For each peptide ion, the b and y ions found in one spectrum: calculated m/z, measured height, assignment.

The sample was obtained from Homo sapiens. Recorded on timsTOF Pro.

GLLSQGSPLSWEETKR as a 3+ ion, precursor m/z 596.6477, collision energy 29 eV
peak 284.197 100 "b3"
peak 404.262 45 "y3"
peak 573.301 56 "y9++"
peak 616.817 42 "y10++"
peak 643.341 45 "b7"
peak 645.328 60 "y11++"
peak 662.347 56 "y5"
peak 709.357 47 "y12++"
peak 752.873 64 "y13++"
peak 809.415 43 "y14++"
peak 848.426 57 "y6"
peak 935.458 34 "y7"
peak 1048.542 6 "y8"
peak 1145.595 55 "y9"
peak 1232.627 19 "y10"
peak 1289.648 42 "y11"

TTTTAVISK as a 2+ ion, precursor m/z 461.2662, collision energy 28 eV
peak 347.229 67 "y3"
peak 446.297 100 "y4"
peak 517.334 57 "y5"
peak 575.304 85 "b6"
peak 618.382 61 "y6"
peak 719.430 86 "y7"
peak 820.477 37 "y8"

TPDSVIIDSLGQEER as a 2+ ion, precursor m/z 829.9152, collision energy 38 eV
peak 401.167 54 "b4"
peak 433.204 55 "y3"
peak 500.235 69 "b5"
peak 561.263 75 "y4"
peak 613.319 8 "b6"
peak 618.284 71 "y5"
peak 726.403 42 "b7"
peak 818.400 68 "y7"
peak 928.462 100 "b9"
peak 933.427 96 "y8"
peak 1046.511 24 "y9"
peak 1098.568 56 "b11"
peak 1159.595 65 "y10"
peak 1258.664 18 "y11"
peak 1460.723 89 "y13"

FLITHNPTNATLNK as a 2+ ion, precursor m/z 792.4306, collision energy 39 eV
peak 261.156 35 "y2"
peak 261.160 51 "b2"
peak 374.244 43 "b3"
peak 475.292 30 "b4"
peak 546.325 51 "y5"
peak 612.350 40 "b5"
peak 726.393 100 "b6"
peak 858.468 26 "y8"
peak 972.511 31 "y9"
peak 1038.537 54 "b9"
peak 1109.570 39 "y10"
peak 1109.574 25 "b10"
peak 1210.617 24 "y11"
peak 1210.621 21 "b11"
peak 1323.702 41 "y12"
peak 1323.706 33 "b12"
peak 1437.749 22 "b13"

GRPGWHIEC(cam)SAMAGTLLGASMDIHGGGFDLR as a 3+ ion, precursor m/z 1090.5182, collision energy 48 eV
peak 288.203 57 "y2"
peak 403.230 80 "y3"
peak 486.257 83 "y9++"
peak 543.770 78 "y10++"
peak 664.341 49 "y6"
peak 688.325 65 "y13++"
peak 721.363 85 "y7"
peak 806.361 100 "b15++"
peak 858.422 29 "y8"
peak 862.903 38 "b16++"
peak 908.954 40 "y18++"
peak 919.445 51 "b17++"
peak 971.506 30 "y9"
peak 1089.028 33 "y22++"
peak 1092.511 39 "b21++"
peak 1093.500 77 "b9"
peak 1217.573 52 "y11"
peak 1304.605 79 "y12"
peak 1375.642 20 "y13"
peak 1432.664 43 "y14"
peak 1453.646 26 "b13"
peak 1491.676 59 "b29++"

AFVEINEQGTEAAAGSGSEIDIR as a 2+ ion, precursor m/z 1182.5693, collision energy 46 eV
peak 318.181 39 "b3"
peak 403.230 44 "y3"
peak 447.224 30 "b4"
peak 645.357 100 "y5"
peak 789.410 41 "y7"
peak 876.442 42 "y8"
peak 931.452 18 "b8"
peak 933.464 37 "y9"
peak 988.473 24 "b9"
peak 1004.501 52 "y10"
peak 1075.538 60 "y11"
peak 1146.575 94 "y12"
peak 1218.564 36 "b11"
peak 1431.675 26 "b14"
peak 1433.687 23 "y15"
peak 1488.697 65 "b15"